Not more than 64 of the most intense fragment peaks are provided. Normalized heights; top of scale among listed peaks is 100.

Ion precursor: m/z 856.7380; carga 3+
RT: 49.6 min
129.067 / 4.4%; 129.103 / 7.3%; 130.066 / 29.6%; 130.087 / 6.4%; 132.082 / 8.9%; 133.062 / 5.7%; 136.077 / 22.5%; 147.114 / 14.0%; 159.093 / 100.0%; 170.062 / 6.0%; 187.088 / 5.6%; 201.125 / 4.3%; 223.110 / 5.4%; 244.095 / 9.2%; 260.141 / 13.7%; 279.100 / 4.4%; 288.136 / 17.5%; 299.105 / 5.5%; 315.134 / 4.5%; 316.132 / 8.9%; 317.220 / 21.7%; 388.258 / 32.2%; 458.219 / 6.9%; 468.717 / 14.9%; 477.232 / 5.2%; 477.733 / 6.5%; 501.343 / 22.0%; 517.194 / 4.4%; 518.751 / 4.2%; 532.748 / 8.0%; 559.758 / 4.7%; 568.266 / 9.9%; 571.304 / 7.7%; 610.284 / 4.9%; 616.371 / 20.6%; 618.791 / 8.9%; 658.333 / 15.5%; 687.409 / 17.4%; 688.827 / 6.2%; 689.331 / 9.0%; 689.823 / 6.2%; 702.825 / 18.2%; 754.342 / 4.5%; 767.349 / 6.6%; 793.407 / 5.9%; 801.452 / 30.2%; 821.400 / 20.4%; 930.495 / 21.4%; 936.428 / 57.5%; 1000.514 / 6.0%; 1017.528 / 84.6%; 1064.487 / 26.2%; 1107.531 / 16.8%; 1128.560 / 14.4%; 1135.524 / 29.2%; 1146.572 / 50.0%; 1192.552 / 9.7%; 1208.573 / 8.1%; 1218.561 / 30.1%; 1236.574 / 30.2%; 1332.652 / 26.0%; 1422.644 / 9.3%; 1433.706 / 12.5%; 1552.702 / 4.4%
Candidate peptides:
1. WRDLSYDQATWESENADIAGLK [0.99]
Theoretical neutral mass: 2567.1928 Da; Matched intensity: 87%; Cleavages seen: 18 of 21; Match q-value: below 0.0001; Source protein: Chromodomain-helicase-DNA-binding protein Mi-2 homolog isoform X1 (LOC113504594, A0A7E5WPT3); Protein's organism: Trichoplusia ni; Residues the ladder does not order: W1-D3, G20-L21
Peak annotations: 129.067 AG internal | 129.103 y1-H2O | 130.087 y1-NH3 | 136.077 immonium Y | 147.114 y1 | 159.093 immonium W | 201.125 LS internal | 244.095 DQ internal | 260.141 TW-CO internal | 279.100 YD internal | 288.136 TW internal | 315.134 DQA internal | 316.132 WE internal | 317.220 y3 | 388.258 y4 | 458.219 b3 | 468.717 b7^2 | 501.343 y5 | 532.748 b8^2 | 559.758 b9-NH3^2 | 568.266 b9^2 | 571.304 b4 | 616.371 y6 | 618.791 b10^2 | 658.333 b5 | 687.409 y7 | 702.825 b11-H2O^2 | 767.349 b12-H2O^2 | 793.407 a6 | 801.452 y8 | 821.400 b6 | 930.495 y9 | 936.428 b7 | 1017.528 y10 | 1064.487 b8 | 1107.531 a9 | 1128.560 y11-H2O | 1135.524 b9 | 1146.572 y11 | 1208.573 a10 | 1218.561 b10-H2O | 1236.574 b10 | 1332.652 y12 | 1422.644 b11 | 1433.706 y13

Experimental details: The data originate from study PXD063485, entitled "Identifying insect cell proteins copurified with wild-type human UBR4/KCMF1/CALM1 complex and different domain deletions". The specimen is from Trichoplusia ni. Conditions of this sample: strain: High Five cells; material: purified recombinant human UBR4/KCMF1/CALM1 complex with copurified insect proteins; extract: HisTrap affinity and size-exclusion purification. The protein sample was treated with trypsin for digestion. Tandem mass spectra were obtained on Orbitrap Exploris 480 by means of HCD fragmentation.